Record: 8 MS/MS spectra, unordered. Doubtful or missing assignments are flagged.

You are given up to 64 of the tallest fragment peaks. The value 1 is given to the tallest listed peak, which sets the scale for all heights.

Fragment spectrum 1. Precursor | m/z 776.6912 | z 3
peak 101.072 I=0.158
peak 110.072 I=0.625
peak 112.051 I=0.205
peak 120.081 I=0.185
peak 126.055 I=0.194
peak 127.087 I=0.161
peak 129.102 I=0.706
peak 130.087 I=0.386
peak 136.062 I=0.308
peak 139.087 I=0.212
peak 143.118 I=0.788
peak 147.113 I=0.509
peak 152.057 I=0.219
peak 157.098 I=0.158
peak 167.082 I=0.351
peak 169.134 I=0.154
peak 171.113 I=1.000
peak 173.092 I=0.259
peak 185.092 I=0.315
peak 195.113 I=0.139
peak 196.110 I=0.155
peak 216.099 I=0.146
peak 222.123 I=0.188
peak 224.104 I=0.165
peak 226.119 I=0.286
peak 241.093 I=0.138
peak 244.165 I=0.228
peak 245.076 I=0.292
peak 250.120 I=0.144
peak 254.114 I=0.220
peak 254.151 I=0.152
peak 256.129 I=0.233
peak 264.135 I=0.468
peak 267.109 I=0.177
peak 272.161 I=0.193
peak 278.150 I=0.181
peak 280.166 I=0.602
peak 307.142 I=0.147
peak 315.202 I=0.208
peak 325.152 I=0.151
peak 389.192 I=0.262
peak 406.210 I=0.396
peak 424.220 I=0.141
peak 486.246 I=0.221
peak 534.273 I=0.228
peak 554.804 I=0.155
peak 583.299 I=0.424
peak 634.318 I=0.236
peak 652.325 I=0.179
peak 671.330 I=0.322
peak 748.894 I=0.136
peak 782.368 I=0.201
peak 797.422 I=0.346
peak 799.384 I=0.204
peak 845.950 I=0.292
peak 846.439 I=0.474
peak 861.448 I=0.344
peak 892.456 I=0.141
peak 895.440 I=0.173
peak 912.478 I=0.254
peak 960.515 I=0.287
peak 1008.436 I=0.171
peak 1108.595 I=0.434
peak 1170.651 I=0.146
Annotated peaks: {"y1 +K": 147.113, "y2 +M": 278.150, "y3 +Q": 406.210, "y4 +Q": 534.273, "y5 +H": 671.330, "y6 +Q": 799.384, "y7 +L": 912.478, "y9 +PV": 1108.595, "y9²⁺": 554.804, "b2 +VA": 171.113, "b3 +T": 272.161, "y1-H2O": 129.102, "y1-NH3": 130.087, "y3-NH3": 389.192, "y6-NH3": 782.368, "y7-NH3": 895.440, "y13-H3PO4²⁺": 748.894, "y14-H3PO4²⁺": 797.422, "y15-H3PO4²⁺": 845.950, "b3-H2O": 254.151, "a2": 143.118, "a3": 244.165, "int(AT)": 173.092, "int(PP)": 195.113, "Q immonium": 101.072, "H immonium": 110.072}
Possible sequences:
* VATTS[Phospho]PPPHAT[Phospho]PVLQHQQMK - strong, 85%
* VATT[Phospho]SPPPHAT[Phospho]PVLQHQQMK - very weak, 10%
Mods: phosphorylation on S5 and phosphorylation on T11
Precursor mass error: -0.7 ppm
Precursor neutral mass: 2327.052 Da

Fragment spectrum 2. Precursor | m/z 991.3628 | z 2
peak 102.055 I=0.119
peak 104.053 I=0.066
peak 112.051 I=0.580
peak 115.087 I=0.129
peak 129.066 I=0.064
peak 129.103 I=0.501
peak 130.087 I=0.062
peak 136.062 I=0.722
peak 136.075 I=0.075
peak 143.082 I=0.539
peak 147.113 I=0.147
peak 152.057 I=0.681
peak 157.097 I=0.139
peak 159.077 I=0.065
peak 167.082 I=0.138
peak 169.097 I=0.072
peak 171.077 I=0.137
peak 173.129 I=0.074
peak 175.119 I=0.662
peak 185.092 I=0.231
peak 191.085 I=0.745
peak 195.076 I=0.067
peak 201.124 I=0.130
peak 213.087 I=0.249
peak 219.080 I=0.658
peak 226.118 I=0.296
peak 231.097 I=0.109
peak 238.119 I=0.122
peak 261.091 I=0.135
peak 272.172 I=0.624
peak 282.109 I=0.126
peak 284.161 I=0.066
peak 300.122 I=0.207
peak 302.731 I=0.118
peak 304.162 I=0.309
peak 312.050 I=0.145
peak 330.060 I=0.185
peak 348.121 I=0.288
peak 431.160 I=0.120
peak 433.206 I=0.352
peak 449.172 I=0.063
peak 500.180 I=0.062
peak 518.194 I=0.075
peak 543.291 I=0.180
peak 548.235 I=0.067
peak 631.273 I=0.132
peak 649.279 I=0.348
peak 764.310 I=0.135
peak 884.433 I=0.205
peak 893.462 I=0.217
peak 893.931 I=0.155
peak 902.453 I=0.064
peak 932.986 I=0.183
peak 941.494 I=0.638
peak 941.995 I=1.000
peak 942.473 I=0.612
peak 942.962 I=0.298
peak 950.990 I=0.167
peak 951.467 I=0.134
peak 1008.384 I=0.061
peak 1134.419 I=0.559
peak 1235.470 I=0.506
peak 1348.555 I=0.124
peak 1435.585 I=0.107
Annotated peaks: {"y1 +R": 175.119, "y2 +E": 304.162, "y3 +E": 433.206, "y4 +D": 548.235, "y6 +DT": 764.310, "y8 +DE": 1008.384, "b2 +SM": 219.080, "b3 +E": 348.121, "b4 +T": 449.172, "b6 +SL": 649.279, "y10-H3PO4": 1134.419, "y12-H3PO4": 1348.555, "y13-H3PO4": 1435.585, "b4-H2O": 431.160, "b5-H2O": 518.194, "b6-H2O": 631.273, "b12-H3PO4": 1235.470, "a2": 191.085, "E immonium": 102.055, "M immonium": 104.053}
Possible sequences:
* SMETSLTGS[Phospho]DEDTDEER - very strong, 98%
Mods: phosphorylation on S9
Precursor mass error: -1.7 ppm
Precursor neutral mass: 1980.711 Da

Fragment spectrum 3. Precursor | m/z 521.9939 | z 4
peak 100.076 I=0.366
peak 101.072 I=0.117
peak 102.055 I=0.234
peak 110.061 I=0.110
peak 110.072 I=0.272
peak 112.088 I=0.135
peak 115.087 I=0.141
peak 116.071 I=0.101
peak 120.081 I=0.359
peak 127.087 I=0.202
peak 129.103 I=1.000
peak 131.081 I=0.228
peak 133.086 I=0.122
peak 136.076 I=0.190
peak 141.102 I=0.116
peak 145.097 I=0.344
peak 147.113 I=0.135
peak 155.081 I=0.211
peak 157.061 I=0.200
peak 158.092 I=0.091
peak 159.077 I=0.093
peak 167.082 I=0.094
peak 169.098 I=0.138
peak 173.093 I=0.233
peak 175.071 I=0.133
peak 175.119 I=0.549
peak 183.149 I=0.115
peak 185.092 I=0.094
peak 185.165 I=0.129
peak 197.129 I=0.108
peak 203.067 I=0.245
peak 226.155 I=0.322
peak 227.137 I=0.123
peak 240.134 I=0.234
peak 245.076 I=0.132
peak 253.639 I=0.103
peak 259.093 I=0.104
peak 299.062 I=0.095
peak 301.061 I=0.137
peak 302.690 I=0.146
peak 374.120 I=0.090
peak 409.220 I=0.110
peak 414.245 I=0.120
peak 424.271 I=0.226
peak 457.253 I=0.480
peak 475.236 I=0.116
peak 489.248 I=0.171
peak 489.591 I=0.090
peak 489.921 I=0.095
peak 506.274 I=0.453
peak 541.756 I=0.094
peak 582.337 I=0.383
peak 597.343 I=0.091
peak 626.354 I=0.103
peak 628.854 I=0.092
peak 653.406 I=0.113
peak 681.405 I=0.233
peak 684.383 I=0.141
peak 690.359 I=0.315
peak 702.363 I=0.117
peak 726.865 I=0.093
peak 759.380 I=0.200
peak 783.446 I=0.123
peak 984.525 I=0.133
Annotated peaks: {"y1 +R": 175.119, "y3 +FS": 409.220, "y4 +P": 506.274, "y4²⁺": 253.639, "y6 +PS": 690.359, "y9²⁺ +PKS[Phospho]": 541.756, "y12²⁺ +IEK": 726.865, "b2 +AT": 173.093, "y1-NH3": 158.092, "y4-NH3": 489.248, "y7-H3PO4": 759.380, "y9-H3PO4": 984.525, "b2-H2O": 155.081, "a2": 145.097, "int(DEE)": 374.120, "E immonium": 102.055, "R-NH3 immonium": 112.088, "F immonium": 120.081}
Possible sequences:
* ATSDEEIEKPKS[Phospho]PSPFSR - strong, 85%
* something else - very weak, 15%
Mods: phosphorylation on S12
Precursor mass error: +0.1 ppm
Precursor neutral mass: 2083.946 Da

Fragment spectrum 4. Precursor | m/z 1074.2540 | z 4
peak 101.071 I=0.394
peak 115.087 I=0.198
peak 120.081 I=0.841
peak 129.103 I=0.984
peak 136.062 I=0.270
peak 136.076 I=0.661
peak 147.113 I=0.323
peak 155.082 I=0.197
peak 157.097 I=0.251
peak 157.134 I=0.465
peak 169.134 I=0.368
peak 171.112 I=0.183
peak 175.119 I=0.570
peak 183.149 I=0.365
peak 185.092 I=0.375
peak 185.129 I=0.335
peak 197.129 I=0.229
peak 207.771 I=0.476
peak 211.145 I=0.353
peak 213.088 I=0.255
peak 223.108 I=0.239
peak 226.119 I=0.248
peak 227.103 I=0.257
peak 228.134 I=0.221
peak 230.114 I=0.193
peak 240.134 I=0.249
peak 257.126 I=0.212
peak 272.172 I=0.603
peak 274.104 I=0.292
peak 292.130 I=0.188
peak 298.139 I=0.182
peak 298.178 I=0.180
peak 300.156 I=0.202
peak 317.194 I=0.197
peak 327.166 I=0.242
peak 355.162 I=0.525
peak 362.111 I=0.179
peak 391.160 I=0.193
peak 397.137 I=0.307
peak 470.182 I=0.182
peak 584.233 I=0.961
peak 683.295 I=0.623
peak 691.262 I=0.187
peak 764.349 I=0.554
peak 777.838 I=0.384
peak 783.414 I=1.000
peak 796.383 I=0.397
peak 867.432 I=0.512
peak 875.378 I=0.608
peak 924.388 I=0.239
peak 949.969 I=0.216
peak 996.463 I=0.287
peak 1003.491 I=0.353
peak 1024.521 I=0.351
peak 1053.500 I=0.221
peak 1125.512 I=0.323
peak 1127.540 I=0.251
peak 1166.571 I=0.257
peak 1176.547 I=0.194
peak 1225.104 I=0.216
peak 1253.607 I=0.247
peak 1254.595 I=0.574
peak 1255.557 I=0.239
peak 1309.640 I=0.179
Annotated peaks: no ion series assigned
Possible sequences: unassigned
Precursor neutral mass: 4292.987 Da

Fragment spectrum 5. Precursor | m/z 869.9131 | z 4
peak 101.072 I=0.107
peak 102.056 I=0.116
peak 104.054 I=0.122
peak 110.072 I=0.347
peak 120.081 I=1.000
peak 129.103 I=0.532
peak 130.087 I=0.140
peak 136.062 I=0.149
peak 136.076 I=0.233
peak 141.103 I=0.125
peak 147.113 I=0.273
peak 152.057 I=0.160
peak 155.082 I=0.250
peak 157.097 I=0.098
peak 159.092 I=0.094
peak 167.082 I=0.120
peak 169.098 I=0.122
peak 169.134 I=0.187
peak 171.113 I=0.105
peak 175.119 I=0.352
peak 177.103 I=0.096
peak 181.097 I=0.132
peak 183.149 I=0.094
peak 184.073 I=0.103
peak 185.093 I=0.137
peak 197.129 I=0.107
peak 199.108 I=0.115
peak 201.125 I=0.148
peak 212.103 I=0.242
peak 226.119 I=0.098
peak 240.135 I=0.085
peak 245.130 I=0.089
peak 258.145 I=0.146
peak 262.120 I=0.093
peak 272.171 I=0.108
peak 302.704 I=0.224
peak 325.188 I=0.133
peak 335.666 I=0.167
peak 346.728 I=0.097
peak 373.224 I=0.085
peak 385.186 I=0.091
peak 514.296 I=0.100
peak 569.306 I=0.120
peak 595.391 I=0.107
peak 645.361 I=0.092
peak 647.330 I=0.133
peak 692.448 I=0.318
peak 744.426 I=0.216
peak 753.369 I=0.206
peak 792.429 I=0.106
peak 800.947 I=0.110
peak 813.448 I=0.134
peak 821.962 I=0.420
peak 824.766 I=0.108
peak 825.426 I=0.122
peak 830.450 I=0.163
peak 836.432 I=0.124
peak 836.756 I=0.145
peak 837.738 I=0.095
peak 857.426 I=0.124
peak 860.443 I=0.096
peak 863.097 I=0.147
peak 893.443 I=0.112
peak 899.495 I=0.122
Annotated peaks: no ion series assigned
Possible sequences: unidentified
Precursor neutral mass: 3475.623 Da

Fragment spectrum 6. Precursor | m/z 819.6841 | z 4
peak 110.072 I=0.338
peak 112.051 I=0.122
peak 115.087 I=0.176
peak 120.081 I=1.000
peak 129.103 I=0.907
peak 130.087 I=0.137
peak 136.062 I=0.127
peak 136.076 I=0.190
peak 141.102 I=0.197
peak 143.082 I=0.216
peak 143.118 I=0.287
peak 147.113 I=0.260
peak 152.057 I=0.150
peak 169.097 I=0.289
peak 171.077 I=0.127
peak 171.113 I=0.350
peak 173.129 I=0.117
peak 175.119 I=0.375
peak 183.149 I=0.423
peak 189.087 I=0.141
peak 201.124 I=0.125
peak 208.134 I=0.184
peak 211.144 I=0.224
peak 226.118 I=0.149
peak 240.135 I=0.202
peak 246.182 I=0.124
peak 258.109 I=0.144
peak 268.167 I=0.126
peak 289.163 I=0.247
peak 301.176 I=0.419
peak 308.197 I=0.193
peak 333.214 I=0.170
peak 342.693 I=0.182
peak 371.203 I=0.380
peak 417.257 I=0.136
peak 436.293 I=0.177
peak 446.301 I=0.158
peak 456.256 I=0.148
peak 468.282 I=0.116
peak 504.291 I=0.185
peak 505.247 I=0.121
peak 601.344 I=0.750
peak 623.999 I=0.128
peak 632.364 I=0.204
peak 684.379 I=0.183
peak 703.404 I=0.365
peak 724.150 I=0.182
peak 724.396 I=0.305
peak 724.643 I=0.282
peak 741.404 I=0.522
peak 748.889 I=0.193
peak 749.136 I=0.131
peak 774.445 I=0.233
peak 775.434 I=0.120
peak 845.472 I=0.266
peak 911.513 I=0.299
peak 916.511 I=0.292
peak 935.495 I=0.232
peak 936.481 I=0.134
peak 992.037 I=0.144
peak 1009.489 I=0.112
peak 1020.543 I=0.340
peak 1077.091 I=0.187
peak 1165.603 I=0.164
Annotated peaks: {"y1 +K": 147.113, "b2 +AV": 171.113, "y1-H2O": 129.103, "y1-NH3": 130.087, "a2": 143.118}
Possible sequences:
* AVGASTGLNDATIRATTISVPPAADTGTTKGMTK picked at isotope +1 - very weak, 15%
* TSRKPGGGLKLLNGTPLFGPPGPPAAAS[Phospho]PFHR - very weak, 15%
* something else - moderate, 70%
Precursor neutral mass: 3274.707 Da (M+1 peak)

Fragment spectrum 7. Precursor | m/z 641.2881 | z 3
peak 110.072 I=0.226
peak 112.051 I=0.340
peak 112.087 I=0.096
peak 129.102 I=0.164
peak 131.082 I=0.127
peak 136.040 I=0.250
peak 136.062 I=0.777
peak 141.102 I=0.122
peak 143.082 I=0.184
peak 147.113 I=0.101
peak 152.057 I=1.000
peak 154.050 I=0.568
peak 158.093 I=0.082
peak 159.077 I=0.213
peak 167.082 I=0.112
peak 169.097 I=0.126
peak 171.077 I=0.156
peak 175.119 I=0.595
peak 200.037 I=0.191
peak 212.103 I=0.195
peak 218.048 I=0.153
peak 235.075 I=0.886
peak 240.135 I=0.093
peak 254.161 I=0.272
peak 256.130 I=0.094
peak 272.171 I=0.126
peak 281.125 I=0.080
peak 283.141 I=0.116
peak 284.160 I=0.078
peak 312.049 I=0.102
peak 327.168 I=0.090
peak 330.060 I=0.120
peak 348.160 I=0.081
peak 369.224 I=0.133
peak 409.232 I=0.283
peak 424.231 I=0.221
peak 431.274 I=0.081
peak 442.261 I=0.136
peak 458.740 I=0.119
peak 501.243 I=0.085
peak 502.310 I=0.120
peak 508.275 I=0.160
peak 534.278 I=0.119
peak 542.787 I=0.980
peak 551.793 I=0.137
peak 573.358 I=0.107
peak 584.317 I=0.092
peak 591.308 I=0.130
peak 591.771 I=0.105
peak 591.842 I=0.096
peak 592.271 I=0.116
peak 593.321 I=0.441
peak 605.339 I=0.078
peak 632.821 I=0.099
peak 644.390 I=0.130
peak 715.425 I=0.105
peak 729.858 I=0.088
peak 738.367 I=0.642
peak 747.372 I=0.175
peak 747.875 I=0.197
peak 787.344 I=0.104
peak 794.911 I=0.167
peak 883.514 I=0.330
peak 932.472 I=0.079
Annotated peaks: no ion series assigned
Possible sequences: unassigned
Precursor neutral mass: 1920.842 Da

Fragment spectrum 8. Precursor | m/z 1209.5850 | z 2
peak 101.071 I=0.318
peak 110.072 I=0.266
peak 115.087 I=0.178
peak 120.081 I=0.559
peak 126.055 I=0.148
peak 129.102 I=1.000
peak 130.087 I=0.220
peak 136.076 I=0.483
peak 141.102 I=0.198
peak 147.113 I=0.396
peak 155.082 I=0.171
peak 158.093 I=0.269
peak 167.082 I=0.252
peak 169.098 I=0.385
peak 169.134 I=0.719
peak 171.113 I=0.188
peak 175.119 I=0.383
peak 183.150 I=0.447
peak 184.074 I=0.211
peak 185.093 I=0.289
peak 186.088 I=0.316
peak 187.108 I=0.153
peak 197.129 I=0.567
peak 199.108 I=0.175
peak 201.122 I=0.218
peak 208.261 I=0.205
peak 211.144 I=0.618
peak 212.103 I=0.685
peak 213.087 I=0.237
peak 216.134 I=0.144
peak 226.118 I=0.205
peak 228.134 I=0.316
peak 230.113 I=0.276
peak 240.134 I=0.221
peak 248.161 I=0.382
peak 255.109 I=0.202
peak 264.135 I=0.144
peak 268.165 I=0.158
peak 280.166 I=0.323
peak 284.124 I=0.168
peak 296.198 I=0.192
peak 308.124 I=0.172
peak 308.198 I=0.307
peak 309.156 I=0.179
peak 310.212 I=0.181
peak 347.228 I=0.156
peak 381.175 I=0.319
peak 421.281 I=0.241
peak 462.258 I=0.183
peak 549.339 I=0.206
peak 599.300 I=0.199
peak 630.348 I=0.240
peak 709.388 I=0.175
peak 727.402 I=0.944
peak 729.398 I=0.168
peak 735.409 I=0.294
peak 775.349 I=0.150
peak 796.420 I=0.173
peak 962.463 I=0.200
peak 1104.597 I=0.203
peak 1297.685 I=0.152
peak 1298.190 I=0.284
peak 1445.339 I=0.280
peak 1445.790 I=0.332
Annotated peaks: no ion series assigned
Possible sequences: none found
Precursor neutral mass: 2417.155 Da

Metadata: Organism(s): Neurospora crassa. Cleavage enzyme: trypsin. The mass spectrometer used for acquisition was Q Exactive.